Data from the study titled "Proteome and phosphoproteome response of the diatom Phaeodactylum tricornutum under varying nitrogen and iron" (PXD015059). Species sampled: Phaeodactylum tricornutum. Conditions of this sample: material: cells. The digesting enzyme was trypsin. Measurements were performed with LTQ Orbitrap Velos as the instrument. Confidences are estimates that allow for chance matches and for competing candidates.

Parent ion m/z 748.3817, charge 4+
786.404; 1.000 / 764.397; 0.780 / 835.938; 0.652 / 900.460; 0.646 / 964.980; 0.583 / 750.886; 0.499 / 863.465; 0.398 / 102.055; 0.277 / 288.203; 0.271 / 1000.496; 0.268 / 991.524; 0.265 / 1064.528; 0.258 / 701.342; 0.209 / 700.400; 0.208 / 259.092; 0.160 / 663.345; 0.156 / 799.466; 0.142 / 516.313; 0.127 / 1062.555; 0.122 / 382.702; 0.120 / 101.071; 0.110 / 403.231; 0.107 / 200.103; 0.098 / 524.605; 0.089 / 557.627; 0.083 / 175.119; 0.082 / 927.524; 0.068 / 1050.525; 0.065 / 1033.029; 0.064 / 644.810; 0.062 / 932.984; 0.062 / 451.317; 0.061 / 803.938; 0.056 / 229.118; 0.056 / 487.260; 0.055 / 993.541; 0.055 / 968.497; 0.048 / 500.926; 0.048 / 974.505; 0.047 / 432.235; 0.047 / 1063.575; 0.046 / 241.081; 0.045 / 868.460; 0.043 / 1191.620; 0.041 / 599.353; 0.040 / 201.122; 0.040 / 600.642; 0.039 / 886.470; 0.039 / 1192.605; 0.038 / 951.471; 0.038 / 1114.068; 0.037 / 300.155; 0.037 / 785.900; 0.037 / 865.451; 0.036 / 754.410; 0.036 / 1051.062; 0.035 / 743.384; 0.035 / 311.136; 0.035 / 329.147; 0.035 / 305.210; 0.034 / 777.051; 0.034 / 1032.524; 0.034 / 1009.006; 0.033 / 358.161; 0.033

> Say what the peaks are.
{"y1 +R": 175.119, "y2 +L": 288.203, "y3 +D": 403.231, "y4 +I": 516.313, "y5 +M[Oxidation]": 663.345, "y6 +T": 764.397, "y6++": 382.702, "y7 +V": 863.465, "y7++": 432.235, "y8 +Q": 991.524, "y9 +A": 1062.555, "b8++": 644.810, "b10++ +IV": 750.886, "b11++ +A": 786.404, "b12++ +V": 835.938, "b13++ +E": 900.460, "b14++ +E": 964.980, "b15++ +A": 1000.496, "b16++ +Q": 1064.528, "b17++ +V": 1114.068, "y5-CH4SO": 599.353, "y6-CH4SO": 700.400, "y7-CH4SO": 799.466, "y8-CH4SO": 927.524, "y8-NH3": 974.505, "y8-H2O++": 487.260, "int AQ": 200.103, "int VT": 201.122, "int VE": 229.118, "int EE-H2O": 241.081, "int EE": 259.092, "int AVE": 300.155, "int EAQ-H2O": 311.136, "int EAQ": 329.147, "int VEE": 358.161, "imm(Q)": 101.071, "imm(E)": 102.055, "tag ion": 305.210}

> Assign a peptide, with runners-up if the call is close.
[iTRAQ8plex]-TTM[Oxidation]ESDRFIVAVEEAQVTM[Oxidation]IDLR, 99%